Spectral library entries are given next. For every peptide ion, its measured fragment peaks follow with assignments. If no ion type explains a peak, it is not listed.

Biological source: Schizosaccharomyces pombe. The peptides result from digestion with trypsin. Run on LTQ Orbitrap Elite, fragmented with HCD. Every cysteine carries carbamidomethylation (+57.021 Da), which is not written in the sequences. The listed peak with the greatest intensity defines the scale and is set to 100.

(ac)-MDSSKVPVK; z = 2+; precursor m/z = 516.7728
* 129.10   42 y1-H2O
* 130.09   41 y1-NH3
* 146.06   57 a1
* 147.11   100 y1
* 174.06   80 b1
* 216.14   21 internal-SK
* 289.09   28 b2
* 343.23   71 y3
* 372.74   26 y7++
* 430.25   75 y8++
* 442.30   20 y4
* 507.77   36 parent-H2O++
* 570.40   17 y5
* 657.43   23 y6
* 690.31   61 b6
* 744.46   24 y7
* 859.49   88 y8
* 886.43   31 b8
ID confidence: 0.99

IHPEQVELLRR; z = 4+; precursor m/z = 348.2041
* 175.12   9 y1
* 223.16   6 a2
* 227.10   5 internal-PE
* 235.12   9 internal-HP
* 251.15   37 b2
* 279.20   19 y4++
* 334.71   18 y5-H2O++
* 343.72   100 y5++
* 343.95   11 parent-NH3++++
* 355.16   9 internal-PEQ
* 380.56   10 y9+++
* 393.25   99 y6++
* 426.24   17 y10+++
* 427.28   6 y3-NH3
* 448.77   38 y7-NH3++
* 457.28   15 y7++
* 477.25   11 b4
* 521.80   6 y8++
* 561.82   9 y9-NH3++
* 570.33   5 y9++
* 605.31   14 b5
ID confidence: 0.99

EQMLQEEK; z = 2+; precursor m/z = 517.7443
* 129.10   7 y1-H2O
* 130.09   4 y1-NH3
* 147.11   11 y1
* 240.10   58 b2-H2O
* 241.08   9 b2-NH3
* 242.15   5 internal-LQ
* 258.11   23 b2
* 258.14   7 y2-H2O
* 276.16   16 y2
* 371.14   48 b3-H2O
* 387.19   14 y3-H2O
* 389.19   9 y6++
* 405.20   27 y3
* 444.22   6 y7-H2O++
* 453.23   4 y7++
* 484.22   13 b4-H2O
* 508.74   5 parent-H2O++
* 509.23   5 parent-NH3++
* 515.24   14 y4-H2O
* 533.26   57 y4
* 646.34   64 y5
* 760.35   3 y6-NH3
* 777.38   100 y6
* 888.41   6 y7-NH3
ID confidence: 0.99

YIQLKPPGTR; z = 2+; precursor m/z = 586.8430
* 136.08   9 Y immonium
* 175.12   3 y1
* 214.15   3 internal-IQ-CO
* 242.15   8 internal-IQ
* 242.19   4 internal-LK
* 249.16   28 a2
* 277.15   15 b2
* 370.25   5 internal-QLK
* 405.21   53 b3
* 430.24   3 y4
* 439.76   16 y8-H2O++
* 440.26   19 b8-H2O++
* 448.77   28 y8++
* 490.30   5 a4
* 505.31   12 y9++
* 518.30   15 b4
* 527.29   100 y5
* 578.33   5 parent-NH3++
* 646.39   6 b5
* 655.39   29 y6
* 743.45   2 b6
* 768.47   26 y7
* 879.50   3 b8-H2O
* 896.53   26 y8
ID confidence: 0.98

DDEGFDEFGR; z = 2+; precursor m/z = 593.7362
* 120.08   19 F immonium
* 187.07   5 internal-EG
* 203.07   23 a2
* 231.06   49 b2
* 232.14   16 y2
* 245.08   7 internal-DE
* 249.12   13 internal-EF-CO
* 277.12   32 internal-EF
* 360.10   15 b3
* 379.21   22 y3
* 399.11   8 b4-H2O
* 417.12   12 b4
* 478.71   5 y8++
* 508.25   22 y4
* 605.27   5 y5-H2O
* 623.28   69 y5
* 770.35   38 y6
* 827.37   100 y7
* 938.40   9 y8-H2O
* 956.41   28 y8
ID confidence: 0.99